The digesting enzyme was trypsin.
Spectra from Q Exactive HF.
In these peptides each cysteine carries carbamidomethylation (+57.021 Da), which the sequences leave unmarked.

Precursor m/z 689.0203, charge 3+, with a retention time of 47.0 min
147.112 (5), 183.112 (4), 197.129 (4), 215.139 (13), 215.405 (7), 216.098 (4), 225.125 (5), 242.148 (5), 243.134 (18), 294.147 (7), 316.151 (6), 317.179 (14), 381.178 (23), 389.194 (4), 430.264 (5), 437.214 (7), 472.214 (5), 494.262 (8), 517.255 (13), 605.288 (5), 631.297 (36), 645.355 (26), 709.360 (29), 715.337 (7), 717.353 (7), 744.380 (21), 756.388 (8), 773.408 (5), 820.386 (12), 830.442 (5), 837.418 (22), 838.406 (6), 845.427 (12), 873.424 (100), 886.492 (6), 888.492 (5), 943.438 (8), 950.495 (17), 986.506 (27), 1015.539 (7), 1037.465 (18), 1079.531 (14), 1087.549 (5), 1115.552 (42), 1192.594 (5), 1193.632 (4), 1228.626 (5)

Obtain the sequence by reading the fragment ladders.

The precursor sits at m/z 689.0203 with charge 3+, so the neutral mass is 2064.039 Da.

The y ladder begins at 19.018 (water plus a proton) and is read from the C-terminus:
y1 147.112: +128.094 = K
y2 294.147: +147.035 = M(+15.99)
y3 381.178: +87.031 = S
y4 494.262: +113.084 = L/I
y6 709.360: +215.098 = possibly N + T, or Q + S (order not shown)
y7 837.418: +128.058 = Q
y8 950.495: +113.077 = L/I
y9 1079.531: +129.036 = E
Delta (MH+ - last y): 985.52 = an open gap

b ions read from the N-terminal end; the starting point is a proton (1.007):
b ion 389.194: +388.187 = an open gap
b ion 517.255: +128.061 = Q
b ion 631.297: +114.042 = N
b ion 744.380: +113.083 = L/I
b ion 873.424: +129.044 = E
b ion 986.506: +113.082 = L/I
b ion 1115.552: +129.046 = E
b ion 1228.626: +113.074 = L/I

The steps fix [388.187 Da]QNLELELQ[215.098 Da]LSM[+15.9949]K, where a mass stands for residues that they leave open. L = Leu or Ile.

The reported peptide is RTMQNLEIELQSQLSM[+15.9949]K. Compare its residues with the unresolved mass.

RTM weighs 388.189, for the gap of 388.187.
SQ weighs 215.091, for the gap of 215.098.
Total: 2064.034 Da calculated, 2064.039 Da from the precursor.

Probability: 99%
Fragment ions: {"y1": 147.112, "y2": 294.147, "y3": 381.178, "y4": 494.262, "y6": 709.360, "y7": 837.418, "y8": 950.495, "y9": 1079.531, "b3": 389.194, "b4": 517.255, "b5": 631.297, "b5^2+": 316.151, "b6": 744.380, "b7": 873.424, "b7^2+": 437.214, "b8": 986.506, "b9": 1115.552, "b10": 1228.626, "y3-CH4SO": 317.179, "y4-CH4SO": 430.264, "y5-NH3": 605.288, "y6-CH4SO": 645.355, "y7-CH4SO": 773.408, "y7-NH3": 820.386, "y8-CH4SO": 886.492, "y9-CH4SO": 1015.539, "a7": 845.427, "a9": 1087.549, "internal LE-CO": 215.139, "internal QS": 216.098, "internal LE-H2O": 225.125, "internal LQ": 242.148, "internal LE": 243.134}
Likely co-fragmented peptide: RAEDGSVIDYELIDQDAR, 3+, precursor 689.00. Ions: b4 472.214, b7 715.337, y6 717.353, b9 943.438